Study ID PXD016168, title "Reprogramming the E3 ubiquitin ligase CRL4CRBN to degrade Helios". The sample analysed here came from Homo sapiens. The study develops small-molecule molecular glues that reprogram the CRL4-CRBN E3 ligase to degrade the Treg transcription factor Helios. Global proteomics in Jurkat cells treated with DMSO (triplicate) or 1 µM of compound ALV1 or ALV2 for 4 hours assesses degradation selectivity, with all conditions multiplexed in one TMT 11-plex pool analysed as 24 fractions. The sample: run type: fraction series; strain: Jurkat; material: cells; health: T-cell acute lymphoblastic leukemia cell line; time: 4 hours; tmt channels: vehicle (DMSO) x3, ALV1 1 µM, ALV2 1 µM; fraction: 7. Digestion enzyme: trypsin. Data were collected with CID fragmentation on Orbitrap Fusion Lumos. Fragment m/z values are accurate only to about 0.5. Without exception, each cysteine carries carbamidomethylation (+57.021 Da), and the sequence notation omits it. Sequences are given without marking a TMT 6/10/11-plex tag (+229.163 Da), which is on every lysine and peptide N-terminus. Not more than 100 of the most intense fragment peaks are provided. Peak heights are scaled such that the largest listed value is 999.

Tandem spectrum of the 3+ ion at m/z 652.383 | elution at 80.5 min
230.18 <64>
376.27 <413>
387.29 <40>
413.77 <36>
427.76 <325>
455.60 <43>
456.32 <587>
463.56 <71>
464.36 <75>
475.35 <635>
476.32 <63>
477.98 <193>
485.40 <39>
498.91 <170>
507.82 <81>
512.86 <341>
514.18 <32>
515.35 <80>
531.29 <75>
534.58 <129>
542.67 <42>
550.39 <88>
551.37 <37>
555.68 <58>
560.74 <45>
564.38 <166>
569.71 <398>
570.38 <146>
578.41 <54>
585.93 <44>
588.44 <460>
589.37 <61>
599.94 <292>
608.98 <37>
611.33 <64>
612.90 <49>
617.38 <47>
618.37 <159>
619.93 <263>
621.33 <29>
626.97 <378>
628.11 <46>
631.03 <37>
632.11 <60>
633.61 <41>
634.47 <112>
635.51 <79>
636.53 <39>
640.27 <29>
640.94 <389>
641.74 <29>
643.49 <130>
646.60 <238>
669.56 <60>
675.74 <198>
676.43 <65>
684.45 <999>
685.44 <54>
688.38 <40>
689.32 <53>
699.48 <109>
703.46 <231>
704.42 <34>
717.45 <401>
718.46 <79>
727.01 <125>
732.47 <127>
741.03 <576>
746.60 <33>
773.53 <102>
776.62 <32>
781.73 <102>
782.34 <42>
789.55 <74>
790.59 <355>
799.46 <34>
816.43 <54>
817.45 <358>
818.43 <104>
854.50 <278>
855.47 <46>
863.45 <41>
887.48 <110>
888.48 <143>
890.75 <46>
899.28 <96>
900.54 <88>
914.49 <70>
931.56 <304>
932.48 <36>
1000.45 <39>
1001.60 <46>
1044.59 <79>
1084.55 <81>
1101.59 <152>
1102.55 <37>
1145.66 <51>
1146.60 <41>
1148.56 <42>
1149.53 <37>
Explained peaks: y1 (376.27) | b6++ (427.76) | b7++ (456.32) | y2 (475.35) | y2 isotope (476.32) | b8++ (512.86) | b3 (531.29) | b9++ (569.71) | y3 (588.44) | y3 isotope (589.37) | b4 (618.37) | y9++ (619.93) | b10++ (626.97) | precursor-H2O+++ (646.60) | y10++ (669.56) | b11++ (684.45) | b5-H2O (699.48) | y4 (703.46) | y4 isotope (704.42) | b5 (717.45) | b5 isotope (718.46) | b12++ (741.03) | b13++ (790.59) | y5-H2O (799.46) | y5 (817.45) | y5 isotope (818.43) | b6 (854.50) | b6 isotope (855.47) | y6-NH3 (914.49) | y6 (931.56) | y6 isotope (932.48) | y7 (1044.59) | y8 (1101.59) | y8 isotope (1102.55)
Possible peptides: {"TISSVHGLNNDIVK": "very strong"}
PTMs: only the fixed ones | Monoisotopic mass: 1954.1253 Da | Bonds covered: 11 of 13 | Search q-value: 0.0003 | Taxon: Homo sapiens | Observed mass: 1954.127 Da